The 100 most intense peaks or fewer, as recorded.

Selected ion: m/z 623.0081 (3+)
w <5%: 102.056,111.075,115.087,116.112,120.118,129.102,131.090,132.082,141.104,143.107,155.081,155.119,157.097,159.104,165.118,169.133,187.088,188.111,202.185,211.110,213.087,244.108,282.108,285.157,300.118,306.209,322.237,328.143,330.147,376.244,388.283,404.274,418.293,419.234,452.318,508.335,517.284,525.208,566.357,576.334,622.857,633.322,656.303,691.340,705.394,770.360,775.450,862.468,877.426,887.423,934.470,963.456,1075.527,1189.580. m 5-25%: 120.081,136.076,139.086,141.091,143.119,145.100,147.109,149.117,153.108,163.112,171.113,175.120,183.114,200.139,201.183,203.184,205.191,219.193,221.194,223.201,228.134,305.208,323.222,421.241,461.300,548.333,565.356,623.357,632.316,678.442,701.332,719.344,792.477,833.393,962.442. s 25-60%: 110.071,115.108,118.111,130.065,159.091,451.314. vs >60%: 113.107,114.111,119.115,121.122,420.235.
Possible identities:
#1 (itraq8)-DPN(deam)SWGLNLNK(itraq8), high, 99%
Calculated mass: 1866.0097 Da
Intensity explained: 61%
Backbone bonds with an ion: 9 of 10
Observed mass: 1866.002 Da
Residues the ladder does not order: W5-G6
Fragment matches:
mz,ion
113.107,tag reporter
114.111,tag reporter
115.108,tag reporter
116.112,tag reporter
118.111,tag reporter
119.115,tag reporter
120.118,tag reporter
121.122,tag reporter
159.091,W immonium
282.108,internal PN(deam)S-H2O
300.118,internal PN(deam)S
305.208,whole tag
306.209,whole tag 13C
420.235,b1
421.241,b1 13C
451.314,y1
452.318,y1 13C
517.284,b2
548.333,y2-NH3
565.356,y2
566.357,y2 13C
632.316,b3
633.322,b3 13C
678.442,y3
701.332,b4-H2O
719.344,b4
775.450,y4-NH3
792.477,y4
887.423,b5-H2O
962.442,b6
1075.527,b7
1189.580,b8

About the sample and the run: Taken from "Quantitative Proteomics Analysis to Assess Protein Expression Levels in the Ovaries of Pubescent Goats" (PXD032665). Sample organism: Capra hircus. The sample: strain: Anhui white goat; material: ovary; itraq mix: prepubertal and pubertal ovaries. The digest was prepared with trypsin. Note that the instrument was Q Exactive HF.